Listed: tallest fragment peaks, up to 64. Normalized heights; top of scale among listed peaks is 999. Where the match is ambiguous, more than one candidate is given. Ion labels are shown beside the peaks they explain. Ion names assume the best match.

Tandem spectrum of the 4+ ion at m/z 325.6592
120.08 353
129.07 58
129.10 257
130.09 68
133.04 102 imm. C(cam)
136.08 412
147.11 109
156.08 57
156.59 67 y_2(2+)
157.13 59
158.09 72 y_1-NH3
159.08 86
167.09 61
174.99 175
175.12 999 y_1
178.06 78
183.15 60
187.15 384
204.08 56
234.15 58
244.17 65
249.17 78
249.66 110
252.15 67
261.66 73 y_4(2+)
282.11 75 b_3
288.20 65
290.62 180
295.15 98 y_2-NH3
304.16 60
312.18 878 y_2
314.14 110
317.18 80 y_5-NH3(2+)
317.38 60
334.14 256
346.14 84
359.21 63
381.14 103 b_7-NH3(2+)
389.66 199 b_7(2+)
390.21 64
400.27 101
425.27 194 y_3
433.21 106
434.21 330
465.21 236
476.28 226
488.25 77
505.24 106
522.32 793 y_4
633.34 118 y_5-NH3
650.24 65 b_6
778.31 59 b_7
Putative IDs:
- SGHHC(+57.02)AQPLHR (almost certain)
Modified residues: carbamidomethylation on C5
Molecular formula: C53H82N22O15S
Monoisotopic mass: 1298.6051 Da
Intensity explained: 45%
Bond coverage: 6 of 10
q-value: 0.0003
Protein's organism: Arabidopsis thaliana
Observed mass: 1298.608 Da
Residues whose order the peaks leave open: S1-H3, H4-A6

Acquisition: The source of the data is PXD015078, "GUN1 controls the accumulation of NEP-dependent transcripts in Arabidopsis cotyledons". Organism of origin: Arabidopsis thaliana. Experimental condition: strain: Col-0; genotype: wild type; material: seedlings (cotyledons); treatment: none (no lincomycin); time: 6 days after sowing; extract: soluble protein fraction. Peptides were produced with trypsin as the protease. MS used: Q Exactive.